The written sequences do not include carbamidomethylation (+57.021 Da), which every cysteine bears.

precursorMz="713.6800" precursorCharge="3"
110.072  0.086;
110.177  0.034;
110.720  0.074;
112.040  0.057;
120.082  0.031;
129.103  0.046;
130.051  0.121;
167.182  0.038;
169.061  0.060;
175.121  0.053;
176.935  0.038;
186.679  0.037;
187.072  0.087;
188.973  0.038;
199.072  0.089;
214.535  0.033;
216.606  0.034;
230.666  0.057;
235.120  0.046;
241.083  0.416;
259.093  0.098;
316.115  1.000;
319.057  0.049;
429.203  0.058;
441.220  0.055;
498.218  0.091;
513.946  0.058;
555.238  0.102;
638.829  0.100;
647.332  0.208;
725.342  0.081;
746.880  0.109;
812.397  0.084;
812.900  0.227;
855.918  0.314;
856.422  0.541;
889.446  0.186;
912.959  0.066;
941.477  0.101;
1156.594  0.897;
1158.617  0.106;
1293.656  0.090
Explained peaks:
175.121 → y1 +R
889.446 → y8
1156.594 → y11 +PGL
1293.656 → y12 +H
647.332 → y12(2+)
746.880 → y14(2+) +AQ
812.397 → y15(2+) +M
855.918 → y16(2+) +S
130.051 → b1 +[+42.0106]-S
259.093 → b2 +E
316.115 → b3 +G
429.203 → b4 +L
638.829 → y12-NH3(2+)
241.083 → b2-H2O
498.218 → b5-H2O
169.061 → internal-EG-H2O
187.072 → internal-EG
235.120 → internal-HP
110.072 → imm(H)
856.422 → y16(2+) iso1
Suggested sequence: [+42.0106]-SEGLSMAQHPGLSSGPEKER (0.99)
PTMs: acetylation on the N-terminus
Calculated monoisotopic mass: 2138.0062 Da
Backbone bonds with an ion: 10 of 19
Residues the ladder does not order: A7-Q8, P10-L12, S13-E19

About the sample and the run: organism=Homo sapiens. The peptides result from digestion with trypsin. Fragmentation technique: HCD.